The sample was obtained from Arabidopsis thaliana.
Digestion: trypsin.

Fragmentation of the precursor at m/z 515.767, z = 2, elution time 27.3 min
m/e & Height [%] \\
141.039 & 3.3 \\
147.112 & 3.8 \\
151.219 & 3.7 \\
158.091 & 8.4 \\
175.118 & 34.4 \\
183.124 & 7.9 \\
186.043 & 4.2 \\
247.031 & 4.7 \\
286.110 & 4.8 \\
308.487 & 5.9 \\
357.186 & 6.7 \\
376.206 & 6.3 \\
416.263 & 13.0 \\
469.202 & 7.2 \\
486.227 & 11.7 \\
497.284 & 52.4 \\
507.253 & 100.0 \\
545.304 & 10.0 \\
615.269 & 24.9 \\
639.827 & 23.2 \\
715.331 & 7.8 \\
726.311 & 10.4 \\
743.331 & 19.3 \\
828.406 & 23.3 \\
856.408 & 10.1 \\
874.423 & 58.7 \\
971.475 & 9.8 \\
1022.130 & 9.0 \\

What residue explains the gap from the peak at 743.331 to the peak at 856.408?
The observed gap, 113.077, agrees with the residue mass of leucine or isoleucine (L/I), 113.084.

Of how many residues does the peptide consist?
It contains 8 residues.

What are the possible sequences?
RAEEEQLR
ID confidence: 0.99

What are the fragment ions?
y1-NH3: 158.09
y1: 175.12
b3: 357.19
y3: 416.26
b4-NH3: 469.20
b4: 486.23
prec-NH3++: 507.25
y4: 545.30
b5: 615.27
a6: 715.33
b6-NH3: 726.31
b6: 743.33
b7: 856.41
y7: 874.42

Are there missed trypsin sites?
Missed cleavages: 1; C-terminal to R1.

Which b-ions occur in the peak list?
b3, b4, b5, b6 and b7.

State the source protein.
Nuclear pore complex protein NUP160 (NUP160, Q9C811), residues 1195 to 1202 (other genes whose proteins hold it: 5).

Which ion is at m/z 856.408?
The m/z 856.408 peak is b7, meaning the first 7 residues (RAEEEQL), charge 1+.